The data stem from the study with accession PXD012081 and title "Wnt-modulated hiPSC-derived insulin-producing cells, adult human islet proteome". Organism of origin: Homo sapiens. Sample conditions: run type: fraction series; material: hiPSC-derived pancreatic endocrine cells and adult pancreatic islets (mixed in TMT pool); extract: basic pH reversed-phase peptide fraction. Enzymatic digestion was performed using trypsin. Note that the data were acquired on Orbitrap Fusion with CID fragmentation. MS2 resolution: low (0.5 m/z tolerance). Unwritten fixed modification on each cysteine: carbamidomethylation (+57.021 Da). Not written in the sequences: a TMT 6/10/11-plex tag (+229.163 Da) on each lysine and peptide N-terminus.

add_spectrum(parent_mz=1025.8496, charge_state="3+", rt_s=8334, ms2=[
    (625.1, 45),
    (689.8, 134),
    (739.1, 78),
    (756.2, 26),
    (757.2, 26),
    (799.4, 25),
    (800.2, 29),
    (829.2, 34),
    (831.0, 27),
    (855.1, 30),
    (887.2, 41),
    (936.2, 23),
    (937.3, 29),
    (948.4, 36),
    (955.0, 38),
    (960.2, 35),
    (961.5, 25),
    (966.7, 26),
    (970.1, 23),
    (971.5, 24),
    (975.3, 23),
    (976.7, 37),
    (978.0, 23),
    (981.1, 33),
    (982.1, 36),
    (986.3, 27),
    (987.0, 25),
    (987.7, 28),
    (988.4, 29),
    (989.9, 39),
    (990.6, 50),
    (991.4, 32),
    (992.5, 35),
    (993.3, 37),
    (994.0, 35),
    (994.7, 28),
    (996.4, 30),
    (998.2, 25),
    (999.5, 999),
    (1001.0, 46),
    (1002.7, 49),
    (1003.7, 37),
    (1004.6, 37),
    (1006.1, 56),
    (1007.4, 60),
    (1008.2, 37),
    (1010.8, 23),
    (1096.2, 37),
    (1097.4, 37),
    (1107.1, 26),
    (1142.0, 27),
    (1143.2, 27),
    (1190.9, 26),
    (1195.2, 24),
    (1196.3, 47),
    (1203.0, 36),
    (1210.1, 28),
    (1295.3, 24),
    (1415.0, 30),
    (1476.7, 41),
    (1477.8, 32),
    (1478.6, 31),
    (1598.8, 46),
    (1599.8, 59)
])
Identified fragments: 1598.8 (y13), 689.8 (b10(2+)), 1476.7 (b11 +V), 831.0 (b13(2+) +PS), 1477.8 (b11 13C)
Leading candidate: RPFFEEAAAEVPSPDSEVSSYSSK as its M+1 isotope
Confidence: 0.35
Precursor neutral mass: 3074.527 Da (M+1 peak)